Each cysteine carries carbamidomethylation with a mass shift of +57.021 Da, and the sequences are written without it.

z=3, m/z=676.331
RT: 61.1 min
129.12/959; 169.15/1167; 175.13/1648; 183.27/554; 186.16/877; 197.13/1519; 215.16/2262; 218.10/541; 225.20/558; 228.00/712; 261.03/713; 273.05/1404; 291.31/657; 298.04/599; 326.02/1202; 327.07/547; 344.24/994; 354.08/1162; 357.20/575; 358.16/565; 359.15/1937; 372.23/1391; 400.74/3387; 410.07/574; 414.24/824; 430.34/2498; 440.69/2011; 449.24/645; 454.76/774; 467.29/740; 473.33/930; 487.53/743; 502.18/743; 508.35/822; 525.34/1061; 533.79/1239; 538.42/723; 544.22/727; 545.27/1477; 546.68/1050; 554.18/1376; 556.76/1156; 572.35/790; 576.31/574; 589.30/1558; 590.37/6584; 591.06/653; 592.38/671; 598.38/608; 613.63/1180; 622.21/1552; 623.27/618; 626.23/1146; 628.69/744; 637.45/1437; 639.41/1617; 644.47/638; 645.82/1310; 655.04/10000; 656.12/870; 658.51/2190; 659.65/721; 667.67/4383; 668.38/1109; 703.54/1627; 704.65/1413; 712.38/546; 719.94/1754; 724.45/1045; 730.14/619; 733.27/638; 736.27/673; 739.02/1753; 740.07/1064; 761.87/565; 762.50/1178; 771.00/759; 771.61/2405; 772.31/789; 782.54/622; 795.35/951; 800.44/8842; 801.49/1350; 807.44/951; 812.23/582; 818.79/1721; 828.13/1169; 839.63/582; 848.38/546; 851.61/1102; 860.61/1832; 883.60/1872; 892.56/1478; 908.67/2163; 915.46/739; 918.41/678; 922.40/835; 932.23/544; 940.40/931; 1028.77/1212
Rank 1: ASNVGCPVTLNNPLCAPSR
Assignment confidence: 99%
Chemical formula: C83H139N27O28S2; Theoretical neutral mass: 2025.9724 Da; Explained intensity: 27%; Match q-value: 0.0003; Taxon: Methylorubrum extorquens; Measured neutral mass: 2025.971 Da
Assignments: 800.44 y(7); 590.37 y(5); 400.74 y(7)++; 430.34 y(4); 359.15 y(3); 883.60 b(17)++; 175.13 y(1); 703.54 y(6); 589.30 b(6); 622.21 y(11)++; 372.23 b(4); 801.49 y(7) 13C; 668.38 b(7)-H2O; 782.54 y(7)-H2O

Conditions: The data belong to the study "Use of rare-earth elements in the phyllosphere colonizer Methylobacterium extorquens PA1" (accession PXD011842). The biological source of the sample is Methylorubrum extorquens PA1. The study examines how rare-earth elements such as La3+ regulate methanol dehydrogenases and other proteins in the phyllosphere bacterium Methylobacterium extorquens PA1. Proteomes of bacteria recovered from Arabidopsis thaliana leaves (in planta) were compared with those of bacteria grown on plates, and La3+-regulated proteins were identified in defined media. For digestion, trypsin was used. The mass spectrometer used was Orbitrap Fusion, with HCD as the fragmentation method. Fragment masses are of low resolution, good to about 0.5 m/z.